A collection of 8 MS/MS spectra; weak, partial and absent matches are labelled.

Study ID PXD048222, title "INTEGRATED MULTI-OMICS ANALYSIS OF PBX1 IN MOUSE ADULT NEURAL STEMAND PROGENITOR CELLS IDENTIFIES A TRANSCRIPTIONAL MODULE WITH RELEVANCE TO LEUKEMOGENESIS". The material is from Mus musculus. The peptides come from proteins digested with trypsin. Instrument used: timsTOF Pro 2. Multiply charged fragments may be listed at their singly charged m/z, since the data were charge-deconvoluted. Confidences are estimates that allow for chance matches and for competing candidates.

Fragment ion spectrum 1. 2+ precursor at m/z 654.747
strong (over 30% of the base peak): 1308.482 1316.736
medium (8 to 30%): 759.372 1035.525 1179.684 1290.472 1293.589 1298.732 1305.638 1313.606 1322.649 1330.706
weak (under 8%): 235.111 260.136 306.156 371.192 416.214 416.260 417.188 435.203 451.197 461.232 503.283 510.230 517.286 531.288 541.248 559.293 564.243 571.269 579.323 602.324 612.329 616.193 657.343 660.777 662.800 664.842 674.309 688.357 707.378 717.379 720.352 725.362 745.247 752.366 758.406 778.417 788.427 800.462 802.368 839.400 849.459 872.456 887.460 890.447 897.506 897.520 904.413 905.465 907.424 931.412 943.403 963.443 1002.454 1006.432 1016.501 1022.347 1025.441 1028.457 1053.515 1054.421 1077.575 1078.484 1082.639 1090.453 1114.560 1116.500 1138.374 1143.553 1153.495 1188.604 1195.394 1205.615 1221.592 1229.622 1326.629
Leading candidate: not identified

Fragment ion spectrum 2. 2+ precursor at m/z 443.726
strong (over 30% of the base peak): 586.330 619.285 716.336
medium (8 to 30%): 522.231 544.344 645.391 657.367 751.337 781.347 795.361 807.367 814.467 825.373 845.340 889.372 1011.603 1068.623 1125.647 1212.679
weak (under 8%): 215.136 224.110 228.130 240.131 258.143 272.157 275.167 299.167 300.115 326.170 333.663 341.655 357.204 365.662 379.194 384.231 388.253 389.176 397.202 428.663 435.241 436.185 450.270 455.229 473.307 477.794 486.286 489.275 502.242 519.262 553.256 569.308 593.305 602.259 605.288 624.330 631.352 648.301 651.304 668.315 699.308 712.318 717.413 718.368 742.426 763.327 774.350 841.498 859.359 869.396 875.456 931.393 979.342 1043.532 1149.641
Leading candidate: no peptide assigned

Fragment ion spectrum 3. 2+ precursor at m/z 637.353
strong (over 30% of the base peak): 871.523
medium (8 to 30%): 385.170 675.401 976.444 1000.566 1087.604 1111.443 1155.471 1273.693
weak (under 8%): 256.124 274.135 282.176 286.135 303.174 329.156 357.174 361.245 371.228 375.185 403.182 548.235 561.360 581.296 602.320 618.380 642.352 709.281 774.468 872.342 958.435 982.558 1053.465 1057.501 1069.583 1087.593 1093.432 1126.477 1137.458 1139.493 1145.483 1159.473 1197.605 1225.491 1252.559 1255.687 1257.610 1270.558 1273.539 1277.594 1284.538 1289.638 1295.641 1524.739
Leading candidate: no confident match

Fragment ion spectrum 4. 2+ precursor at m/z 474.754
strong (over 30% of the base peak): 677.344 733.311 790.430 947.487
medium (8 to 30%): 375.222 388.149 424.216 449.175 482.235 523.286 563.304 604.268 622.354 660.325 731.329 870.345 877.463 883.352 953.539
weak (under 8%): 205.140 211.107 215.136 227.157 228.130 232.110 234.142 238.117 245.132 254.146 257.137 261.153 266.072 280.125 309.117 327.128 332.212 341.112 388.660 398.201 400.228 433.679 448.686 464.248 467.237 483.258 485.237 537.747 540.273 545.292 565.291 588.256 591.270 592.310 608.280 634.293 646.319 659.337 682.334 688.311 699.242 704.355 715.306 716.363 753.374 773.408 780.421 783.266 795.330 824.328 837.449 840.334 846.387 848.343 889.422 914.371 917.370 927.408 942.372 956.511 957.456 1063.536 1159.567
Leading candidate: ASLNSTVEK, 90%
Molecular formula: C39H69N11O16; Bond coverage: 5 of 8; Species: Mus musculus
Marked peaks:
| m/z | ion |
|---|---|
| 254.146 | b3-18 |
| 375.222 | y3 |
| 545.292 | y5-18 |
| 563.304 | y5 |
| 659.337 | y6-18 |
| 660.325 | y6-17 |
| 677.344 | y6 |
| 773.408 | y7-17 |
| 790.430 | y7 |
| 877.463 | y8 |

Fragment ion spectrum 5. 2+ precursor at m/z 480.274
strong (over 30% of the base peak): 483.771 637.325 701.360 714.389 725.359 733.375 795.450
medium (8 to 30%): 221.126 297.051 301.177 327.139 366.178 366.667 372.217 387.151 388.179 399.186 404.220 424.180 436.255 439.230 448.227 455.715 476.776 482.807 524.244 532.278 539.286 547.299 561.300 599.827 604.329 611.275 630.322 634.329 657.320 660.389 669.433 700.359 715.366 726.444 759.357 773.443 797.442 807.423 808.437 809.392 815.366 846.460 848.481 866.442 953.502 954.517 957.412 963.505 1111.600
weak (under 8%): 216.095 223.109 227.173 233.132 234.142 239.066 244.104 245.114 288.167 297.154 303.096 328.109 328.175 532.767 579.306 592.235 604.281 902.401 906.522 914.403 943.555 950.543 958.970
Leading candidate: unassigned

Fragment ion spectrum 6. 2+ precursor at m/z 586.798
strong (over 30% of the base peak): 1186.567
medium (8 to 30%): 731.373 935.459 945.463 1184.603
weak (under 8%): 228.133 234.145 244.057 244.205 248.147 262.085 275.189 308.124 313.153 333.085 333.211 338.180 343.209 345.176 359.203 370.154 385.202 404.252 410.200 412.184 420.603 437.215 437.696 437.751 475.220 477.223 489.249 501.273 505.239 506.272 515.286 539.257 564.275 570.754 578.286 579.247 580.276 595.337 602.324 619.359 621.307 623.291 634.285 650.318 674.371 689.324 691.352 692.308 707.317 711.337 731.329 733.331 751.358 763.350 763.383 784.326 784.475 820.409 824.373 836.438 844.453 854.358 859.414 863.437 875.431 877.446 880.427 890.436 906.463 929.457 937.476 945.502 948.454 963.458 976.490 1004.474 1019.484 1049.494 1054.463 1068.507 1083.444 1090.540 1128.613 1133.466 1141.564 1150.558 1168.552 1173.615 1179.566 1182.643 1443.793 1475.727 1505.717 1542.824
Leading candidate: unassigned

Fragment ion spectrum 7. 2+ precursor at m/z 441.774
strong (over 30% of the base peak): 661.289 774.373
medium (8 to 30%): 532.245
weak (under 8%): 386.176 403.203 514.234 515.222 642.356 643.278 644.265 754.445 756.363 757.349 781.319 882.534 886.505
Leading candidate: KAAVPTPAK, 50%
Marked peaks:
| m/z | ion |
|---|---|
| 754.445 | y8 |

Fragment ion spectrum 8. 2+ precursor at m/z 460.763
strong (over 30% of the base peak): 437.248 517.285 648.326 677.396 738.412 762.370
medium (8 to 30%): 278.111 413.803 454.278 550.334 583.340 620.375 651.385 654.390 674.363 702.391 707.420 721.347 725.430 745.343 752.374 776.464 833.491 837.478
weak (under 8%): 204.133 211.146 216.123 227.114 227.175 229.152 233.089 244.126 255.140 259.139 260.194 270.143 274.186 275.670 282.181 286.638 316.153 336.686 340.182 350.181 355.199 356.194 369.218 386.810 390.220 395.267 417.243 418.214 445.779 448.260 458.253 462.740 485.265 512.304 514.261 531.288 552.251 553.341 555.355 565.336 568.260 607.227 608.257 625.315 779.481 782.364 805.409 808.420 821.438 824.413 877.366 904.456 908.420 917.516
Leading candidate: SGVGNVFIK, 75%
Marked peaks:
| m/z | ion |
|---|---|
| 244.126 | b3 |
| 260.194 | y2 |
| 417.243 | y8^2 |
| 514.261 | b6 |
| 620.375 | y5 |
| 677.396 | y6 |
| 776.464 | y7 |
| 833.491 | y8 |